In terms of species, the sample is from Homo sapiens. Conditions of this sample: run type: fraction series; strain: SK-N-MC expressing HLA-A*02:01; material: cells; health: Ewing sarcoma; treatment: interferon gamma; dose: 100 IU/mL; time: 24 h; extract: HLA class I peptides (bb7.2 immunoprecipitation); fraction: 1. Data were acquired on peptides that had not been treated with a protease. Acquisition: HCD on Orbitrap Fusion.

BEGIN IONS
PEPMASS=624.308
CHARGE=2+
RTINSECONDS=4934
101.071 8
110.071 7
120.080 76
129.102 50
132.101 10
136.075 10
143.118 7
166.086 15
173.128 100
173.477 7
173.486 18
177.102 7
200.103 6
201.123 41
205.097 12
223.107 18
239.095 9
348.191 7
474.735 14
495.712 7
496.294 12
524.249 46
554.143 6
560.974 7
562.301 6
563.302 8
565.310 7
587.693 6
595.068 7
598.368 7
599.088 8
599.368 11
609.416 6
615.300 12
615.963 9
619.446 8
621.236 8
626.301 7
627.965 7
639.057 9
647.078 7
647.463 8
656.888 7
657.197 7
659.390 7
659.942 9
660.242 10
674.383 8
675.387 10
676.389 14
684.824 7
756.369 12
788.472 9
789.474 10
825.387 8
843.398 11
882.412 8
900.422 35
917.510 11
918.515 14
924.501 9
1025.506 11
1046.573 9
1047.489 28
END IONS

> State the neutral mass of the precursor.
From (m/z − 1.00728) × 2 we get 1246.601 Da.

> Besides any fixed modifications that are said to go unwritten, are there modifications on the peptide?
None.

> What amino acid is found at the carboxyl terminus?
Phenylalanine [F].

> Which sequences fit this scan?
SLFGSSKNGFGF
Match probability: 99%
Alternatives: none close

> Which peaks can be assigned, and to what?
173.128	a2
120.080	imm F
524.249	y10^2
201.123	b2
900.422	y9
1047.489	y10
223.107	y2
166.086	y1
756.369	y7
615.300	parent-H2O^2
205.097	y2-H2O
843.398	y8
1025.506	b10
882.412	y9-H2O
825.387	y8-H2O
348.191	b3

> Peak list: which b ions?
b2, b3 and b10.

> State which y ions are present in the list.
y1, y2, y7, y8, y9 and y10.